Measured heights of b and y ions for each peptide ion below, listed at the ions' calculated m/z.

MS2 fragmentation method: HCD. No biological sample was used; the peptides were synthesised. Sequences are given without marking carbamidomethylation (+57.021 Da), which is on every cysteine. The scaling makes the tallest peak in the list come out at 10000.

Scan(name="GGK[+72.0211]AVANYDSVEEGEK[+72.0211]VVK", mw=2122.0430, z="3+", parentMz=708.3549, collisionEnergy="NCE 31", peaks=[(115.050, 211, "b2"), (147.113, 8643, "y1"), (173.128, 6948, "y3^2+"), (246.181, 2930, "y2"), (315.166, 10000, "b3"), (345.250, 673, "y3"), (366.219, 740, "y6^2+"), (386.203, 4150, "b4"), (417.211, 464, "b8^2+"), (430.740, 757, "y7^2+"), (485.272, 6514, "b5"), (545.366, 1360, "y4"), (556.309, 2900, "b6"), (670.352, 299, "b7"), (674.408, 576, "y5"), (731.430, 4375, "y6"), (784.378, 1115, "y13^2+"), (833.415, 271, "b8"), (860.472, 4546, "y7"), (869.431, 183, "y15^2+"), (904.949, 958, "y16^2+"), (948.442, 249, "b9"), (988.976, 1412, "b18^2+"), (989.515, 5601, "y8"), (1035.474, 581, "b10"), (1088.583, 529, "y9"), (1175.615, 984, "y10"), (1290.642, 1257, "y11"), (1449.649, 363, "b14")])

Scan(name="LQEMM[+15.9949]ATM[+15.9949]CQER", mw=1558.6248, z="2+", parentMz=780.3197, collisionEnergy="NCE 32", peaks=[(175.119, 3938, "y1"), (242.150, 10000, "b2"), (304.162, 501, "y2"), (371.193, 6899, "b3"), (432.220, 1627, "y3"), (502.233, 753, "b4"), (649.268, 621, "b5"), (720.305, 135, "b6"), (968.389, 412, "b8")])

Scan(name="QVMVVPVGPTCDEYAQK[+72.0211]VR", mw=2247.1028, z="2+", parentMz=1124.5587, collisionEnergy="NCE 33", peaks=[(175.119, 1852, "y1"), (228.134, 8403, "b2"), (274.187, 643, "y2"), (359.175, 10000, "b3"), (458.243, 7837, "b4"), (474.303, 864, "y3"), (557.312, 1329, "b5"), (602.362, 795, "y4"), (673.399, 1003, "y5"), (748.346, 690, "y12^2+"), (836.462, 1460, "y6"), (965.505, 4382, "y7"), (1080.532, 1689, "y8"), (1495.685, 4275, "y12")])

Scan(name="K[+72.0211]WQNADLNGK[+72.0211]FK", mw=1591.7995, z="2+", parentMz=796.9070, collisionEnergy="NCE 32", peaks=[(147.113, 6211, "y1"), (294.181, 2434, "y2"), (387.203, 3926, "b2"), (408.188, 1071, "b6^2+"), (515.261, 1111, "b3"), (551.319, 1631, "y4"), (650.320, 461, "b10^2+"), (665.362, 792, "y5"), (696.849, 5156, "y11^2+"), (778.446, 10000, "y6"), (815.368, 604, "b6"), (893.473, 2744, "y7"), (964.510, 1691, "y8"), (1078.553, 1772, "y9"), (1206.611, 1567, "y10"), (1299.633, 1043, "b10"), (1392.691, 2390, "y11"), (1446.701, 955, "b11")])

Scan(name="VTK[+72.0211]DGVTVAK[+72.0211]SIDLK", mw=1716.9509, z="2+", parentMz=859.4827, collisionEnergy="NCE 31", peaks=[(147.113, 1659, "y1"), (201.123, 2705, "b2"), (260.197, 3359, "y2"), (375.224, 2761, "y3"), (401.239, 993, "b3"), (473.284, 94, "y8^2+"), (488.308, 1110, "y4"), (516.266, 2708, "b4"), (572.316, 97, "b10^2+"), (573.288, 1870, "b5"), (575.340, 4807, "y5"), (672.356, 1113, "b6"), (759.425, 715, "y13^2+"), (773.404, 518, "b7"), (775.456, 3127, "y6"), (809.949, 319, "y14^2+"), (846.493, 6133, "y7"), (872.472, 359, "b8"), (943.509, 240, "b9"), (945.562, 3271, "y8"), (1046.609, 10000, "y9"), (1143.626, 27, "b10"), (1145.678, 1281, "y10"), (1202.699, 3604, "y11"), (1317.726, 4905, "y12"), (1517.842, 542, "y13")])

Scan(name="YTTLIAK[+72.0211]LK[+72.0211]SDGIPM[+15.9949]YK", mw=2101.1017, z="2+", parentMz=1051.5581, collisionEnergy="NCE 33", peaks=[(147.113, 2162, "y1"), (310.176, 1984, "y2"), (366.166, 978, "b3"), (457.212, 978, "y3"), (479.250, 662, "b4"), (554.264, 10000, "y4"), (724.370, 1047, "y6"), (839.397, 1232, "y7"), (863.487, 866, "b7"), (926.429, 1426, "y8")])

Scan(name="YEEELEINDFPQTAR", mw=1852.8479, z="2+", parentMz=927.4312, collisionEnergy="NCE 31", peaks=[(175.119, 3198, "y1"), (246.156, 775, "y2"), (293.113, 5156, "b2"), (347.204, 1312, "y3"), (422.156, 2979, "b3"), (475.262, 399, "y4"), (551.198, 2944, "b4"), (572.315, 10000, "y5"), (652.336, 133, "y11^2+"), (664.282, 1404, "b5"), (719.383, 7871, "y6"), (781.378, 60, "y13^2+"), (793.325, 625, "b6"), (834.410, 2568, "y7"), (906.409, 880, "b7"), (948.453, 8330, "y8"), (1061.537, 7593, "y9"), (1190.580, 5718, "y10"), (1303.664, 1586, "y11"), (1432.707, 691, "y12"), (1561.749, 497, "y13"), (1690.792, 99, "y14")])

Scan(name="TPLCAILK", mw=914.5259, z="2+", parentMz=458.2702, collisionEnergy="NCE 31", peaks=[(147.113, 7061, "y1"), (199.108, 1975, "b2"), (260.197, 1753, "y2"), (359.220, 1733, "y6^2+"), (407.746, 10000, "y7^2+"), (444.318, 2490, "y4"), (472.222, 367, "b4"), (543.260, 847, "b5"), (604.349, 3633, "y5"), (656.344, 1070, "b6"), (717.433, 4207, "y6"), (769.428, 318, "b7"), (814.486, 1375, "y7")])

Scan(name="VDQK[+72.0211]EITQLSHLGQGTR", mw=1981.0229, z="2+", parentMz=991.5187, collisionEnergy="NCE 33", peaks=[(175.119, 1569, "y1"), (215.103, 841, "b2"), (333.188, 1722, "y3"), (343.161, 646, "b3"), (461.247, 701, "y4"), (518.268, 3865, "y5"), (543.277, 1970, "b4"), (631.352, 2781, "y6"), (672.320, 2113, "b5"), (720.384, 562, "y13^2+"), (768.411, 3081, "y7"), (785.404, 1077, "b6"), (820.442, 1008, "y14^2+"), (825.428, 1112, "b14^2+"), (855.443, 6108, "y8"), (884.471, 1096, "y15^2+"), (941.984, 812, "y16^2+"), (968.527, 4214, "y9"), (1096.586, 3347, "y10"), (1197.633, 10000, "y11"), (1310.718, 4307, "y12"), (1351.685, 536, "b11"), (1439.760, 4109, "y13")])

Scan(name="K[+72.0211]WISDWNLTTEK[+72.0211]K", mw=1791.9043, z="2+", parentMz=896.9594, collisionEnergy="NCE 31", peaks=[(147.113, 2400, "y1"), (347.229, 2932, "y2"), (387.203, 10000, "b2"), (396.229, 86, "y6^2+"), (500.287, 3181, "b3"), (577.319, 2949, "y4"), (587.319, 535, "b4"), (603.804, 94, "y9^2+"), (647.320, 103, "y10^2+"), (678.367, 2966, "y5"), (791.451, 2156, "y6"), (796.901, 141, "y12^2+"), (888.425, 689, "b6"), (905.494, 2157, "y7"), (1002.468, 64, "b7"), (1091.573, 1775, "y8"), (1115.552, 354, "b8"), (1206.600, 1287, "y9"), (1293.632, 5723, "y10"), (1406.716, 2769, "y11"), (1592.796, 264, "y12")])

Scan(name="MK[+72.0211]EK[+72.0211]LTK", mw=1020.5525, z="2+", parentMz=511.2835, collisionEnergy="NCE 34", peaks=[(147.113, 8213, "y1"), (248.160, 4854, "y2"), (332.164, 3672, "b2"), (361.245, 1639, "y3"), (445.763, 1531, "y6^2+"), (461.206, 1360, "b3"), (561.361, 3213, "y4"), (661.323, 1278, "b4"), (690.403, 10000, "y5"), (890.519, 8975, "y6")])

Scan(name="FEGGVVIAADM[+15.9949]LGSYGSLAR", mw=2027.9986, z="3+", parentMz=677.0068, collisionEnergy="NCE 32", peaks=[(175.119, 2668, "y1"), (246.156, 1406, "y2"), (277.118, 2388, "b2"), (334.140, 217, "b3"), (359.240, 302, "y3"), (446.272, 121, "y4"), (490.230, 1536, "b5"), (503.294, 3494, "y5"), (535.769, 370, "y10^2+"), (589.298, 1929, "b6"), (628.801, 430, "y12^2+"), (664.319, 320, "y13^2+"), (666.357, 3813, "y6"), (702.382, 665, "b7"), (753.389, 2018, "y7"), (770.395, 50, "y15^2+"), (810.410, 10000, "y8"), (844.456, 688, "b9"), (923.495, 2404, "y9"), (959.483, 1750, "b10"), (1106.519, 392, "b11"), (1185.557, 159, "y11"), (1256.594, 567, "y12"), (1327.631, 261, "y13"), (1363.656, 679, "b14")])

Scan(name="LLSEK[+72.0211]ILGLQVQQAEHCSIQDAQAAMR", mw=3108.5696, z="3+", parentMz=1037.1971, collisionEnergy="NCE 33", peaks=[(175.119, 8110, "y1"), (227.175, 5986, "b2"), (306.159, 2184, "y2"), (314.207, 5093, "b3"), (377.197, 2004, "y3"), (448.234, 2316, "y4"), (643.366, 4780, "b5"), (647.329, 10000, "y6"), (890.415, 2991, "y8"), (1003.499, 2029, "y9"), (1090.531, 3586, "y10"), (1121.029, 3984, "y20^2+")])